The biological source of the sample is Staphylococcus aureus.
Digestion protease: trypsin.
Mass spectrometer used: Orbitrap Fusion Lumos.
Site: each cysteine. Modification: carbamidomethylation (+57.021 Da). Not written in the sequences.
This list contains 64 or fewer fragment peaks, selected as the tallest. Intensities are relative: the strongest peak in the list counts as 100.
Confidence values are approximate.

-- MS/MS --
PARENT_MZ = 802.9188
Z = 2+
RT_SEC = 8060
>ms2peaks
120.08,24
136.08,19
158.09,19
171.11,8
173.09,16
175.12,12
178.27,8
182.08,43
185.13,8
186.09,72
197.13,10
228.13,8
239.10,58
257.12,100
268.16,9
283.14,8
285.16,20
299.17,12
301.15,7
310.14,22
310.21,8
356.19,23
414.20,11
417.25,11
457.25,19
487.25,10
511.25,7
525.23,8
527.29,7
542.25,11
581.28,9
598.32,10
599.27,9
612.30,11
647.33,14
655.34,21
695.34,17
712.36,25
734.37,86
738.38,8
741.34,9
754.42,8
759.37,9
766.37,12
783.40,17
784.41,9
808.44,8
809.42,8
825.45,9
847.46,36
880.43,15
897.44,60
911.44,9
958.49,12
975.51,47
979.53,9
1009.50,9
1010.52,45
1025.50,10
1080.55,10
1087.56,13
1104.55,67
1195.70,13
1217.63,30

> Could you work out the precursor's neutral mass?
It is 1603.823 Da, since (m/z − 1.00728) × 2 gives that value.

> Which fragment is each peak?
y1 +Y at 182.08; y2 +G at 239.10; y3 +A at 310.14; b2 +NA at 186.09; b3 +A at 257.12; b4 +V at 356.19; b8 at 712.36; b9 +A at 783.40; b10 +N at 897.44; b11 +I at 1010.52; b9-NH3 at 766.37; a2 at 158.09; AV internal at 171.11; TA internal at 173.09; AL internal at 185.13; NI internal at 228.13; LAN internal at 299.17; immonium Y at 136.08

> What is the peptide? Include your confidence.
NAAVGDALANILTAAGY
Confidence in the match: near certain

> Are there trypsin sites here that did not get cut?
No missed cleavages.